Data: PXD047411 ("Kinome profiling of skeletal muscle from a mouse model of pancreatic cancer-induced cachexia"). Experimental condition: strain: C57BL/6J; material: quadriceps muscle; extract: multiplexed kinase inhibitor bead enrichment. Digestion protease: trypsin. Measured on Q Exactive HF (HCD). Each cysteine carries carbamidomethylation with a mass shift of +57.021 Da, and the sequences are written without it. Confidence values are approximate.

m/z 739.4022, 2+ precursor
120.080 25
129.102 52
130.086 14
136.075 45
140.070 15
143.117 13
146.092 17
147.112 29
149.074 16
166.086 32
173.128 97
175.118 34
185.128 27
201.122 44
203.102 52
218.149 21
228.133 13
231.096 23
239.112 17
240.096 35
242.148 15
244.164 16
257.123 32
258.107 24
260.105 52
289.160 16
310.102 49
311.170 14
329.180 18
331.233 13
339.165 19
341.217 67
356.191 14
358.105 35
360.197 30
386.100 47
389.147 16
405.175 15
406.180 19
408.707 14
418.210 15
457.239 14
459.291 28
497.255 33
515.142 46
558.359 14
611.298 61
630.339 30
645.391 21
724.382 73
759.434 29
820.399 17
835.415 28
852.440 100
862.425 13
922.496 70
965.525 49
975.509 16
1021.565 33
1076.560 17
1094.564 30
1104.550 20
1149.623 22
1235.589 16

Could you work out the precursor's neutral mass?
1476.790 Da; that is (m/z − 1.00728) times 2.

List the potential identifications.
TVQQVYNSVGALAK - 0.99

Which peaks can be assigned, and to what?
{"y1-H2O": 129.102, "y1-NH3": 130.086, "imm Y": 136.075, "y1": 147.112, "a2": 173.128, "b2": 201.122, "y2": 218.149, "internal VGA": 228.133, "internal GAL": 242.148, "b3-H2O": 311.170, "b3": 329.180, "y3": 331.233, "internal VGAL": 341.217, "internal VQQ": 356.191, "b4": 457.239, "y5": 459.291, "y6": 558.359, "y12-H2O++": 630.339, "y7": 645.391, "y8": 759.434, "y9": 922.496, "y10": 1021.565, "y11": 1149.623}

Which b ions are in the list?
b2, b3 and b4.